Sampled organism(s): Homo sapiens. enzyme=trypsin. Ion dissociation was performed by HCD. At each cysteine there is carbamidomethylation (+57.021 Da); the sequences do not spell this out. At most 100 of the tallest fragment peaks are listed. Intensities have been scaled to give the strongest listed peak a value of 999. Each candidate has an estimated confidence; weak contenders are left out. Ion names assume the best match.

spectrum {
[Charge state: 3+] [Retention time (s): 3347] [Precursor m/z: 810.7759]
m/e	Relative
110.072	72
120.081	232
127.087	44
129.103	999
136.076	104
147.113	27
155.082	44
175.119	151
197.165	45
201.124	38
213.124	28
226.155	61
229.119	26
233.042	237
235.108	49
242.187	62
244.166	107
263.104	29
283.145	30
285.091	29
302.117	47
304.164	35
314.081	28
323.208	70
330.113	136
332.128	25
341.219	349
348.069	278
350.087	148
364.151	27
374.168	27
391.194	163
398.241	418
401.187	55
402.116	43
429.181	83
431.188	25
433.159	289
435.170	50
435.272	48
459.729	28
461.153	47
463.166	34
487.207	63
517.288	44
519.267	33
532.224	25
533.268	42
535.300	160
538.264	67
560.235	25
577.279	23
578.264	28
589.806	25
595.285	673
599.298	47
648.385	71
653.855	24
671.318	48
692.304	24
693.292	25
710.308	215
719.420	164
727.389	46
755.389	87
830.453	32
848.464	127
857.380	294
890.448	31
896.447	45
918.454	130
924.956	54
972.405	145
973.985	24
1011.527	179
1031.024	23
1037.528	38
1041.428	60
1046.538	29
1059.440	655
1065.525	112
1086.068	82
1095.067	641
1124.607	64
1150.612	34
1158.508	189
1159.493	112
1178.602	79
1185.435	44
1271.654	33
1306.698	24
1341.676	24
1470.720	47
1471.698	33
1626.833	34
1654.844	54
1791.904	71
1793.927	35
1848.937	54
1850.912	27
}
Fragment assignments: 147.113 -> y1+ | 244.166 -> y2+ | 341.219 -> y3+ | 398.241 -> y4+ | 535.300 -> y5+ | 648.385 -> y6+ | 719.420 -> y7+ | 848.464 -> y8+ | 1011.527 -> y9+ | 1124.607 -> y10+ | 1046.538 -> y18++ | 1095.067 -> y19++ | 242.187 -> b2+ | 1306.698 -> b11+ | 653.855 -> b11++ | 129.103 -> y1-H2O+ | 226.155 -> y2-H2O+ | 323.208 -> y3-H2O+ | 830.453 -> y8-H2O+ | 1037.528 -> y18-H2O++ | 1086.068 -> y19-H2O++ | 364.151 -> int YEA | 599.298 -> int PMVRD | 110.072 -> imm H | 120.081 -> imm F | 136.076 -> imm Y
Likeliest peptide: IKPMVRDGVYFLYEALHGPPK (confidence 0.99)
Mods: none
Precursor mass error: +5.3 ppm
Matched intensity: 40%
From protein: Adenylosuccinate synthetase isozyme 2 (ADSS2, P30520)
Residues: 227-247
Protein's organism: Homo sapiens
Order taken from the database: I1-K2, M4-F11